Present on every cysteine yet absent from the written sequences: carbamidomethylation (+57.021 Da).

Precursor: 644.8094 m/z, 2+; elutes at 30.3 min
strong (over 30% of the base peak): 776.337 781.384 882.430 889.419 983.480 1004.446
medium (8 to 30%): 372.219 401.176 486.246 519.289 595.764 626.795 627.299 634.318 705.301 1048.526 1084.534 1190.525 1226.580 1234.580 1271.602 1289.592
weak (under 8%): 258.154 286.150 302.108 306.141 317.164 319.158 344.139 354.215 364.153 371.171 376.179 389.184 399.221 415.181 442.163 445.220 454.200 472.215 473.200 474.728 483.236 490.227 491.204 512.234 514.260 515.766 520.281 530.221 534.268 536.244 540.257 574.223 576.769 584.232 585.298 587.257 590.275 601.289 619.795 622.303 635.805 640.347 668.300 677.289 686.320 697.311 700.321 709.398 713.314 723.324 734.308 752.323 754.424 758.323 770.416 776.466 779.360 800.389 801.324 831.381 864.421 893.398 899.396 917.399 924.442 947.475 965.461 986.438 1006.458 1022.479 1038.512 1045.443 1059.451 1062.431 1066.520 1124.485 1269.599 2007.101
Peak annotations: 306.141 is b3; 372.219 is y3; 389.184 is b4-H2O; 483.236 is y8-H2O²⁺; 490.227 is b5-H2O; 519.289 is y4; 634.318 is y5; 635.805 is precursor-H2O²⁺; 752.323 is b7-H2O; 781.384 is y6; 864.421 is y7-H2O; 882.430 is y7; 899.396 is b8-H2O; 917.399 is b8; 965.461 is y8-H2O; 983.480 is y8; 1066.520 is y9-H2O; 1084.534 is y9; 1124.485 is b10-H2O
Proposed sequence: GFTTTFDFPQK, probability 99%
Mods: none
Chemical formula: C61H85N13O18
Monoisotopic mass: 1287.6136 Da
Precursor error: -7.2 ppm
Share of listed intensity explained: 28%
Neutral mass: 1287.604 Da
Residues the ladder does not order: G1-F2, P9-K11
Probably co-isolated: VWDLADVDGDGK, 2+, precursor 645.30. Ions: 319.158 is y3; 376.179 is y4; 491.204 is y5; 514.260 is b4; 585.298 is b5; 590.275 is y6; 705.301 is y7; 776.337 is y8; 889.419 is y9; 1004.446 is y10; 1190.525 is y11

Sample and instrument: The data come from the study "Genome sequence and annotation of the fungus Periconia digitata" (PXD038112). The material is from Periconia digitata. Recorded for this sample: strain: Y3 (CNCM I-4278); material: mycelium. Proteins were digested with trypsin. The instrument used was timsTOF Pro.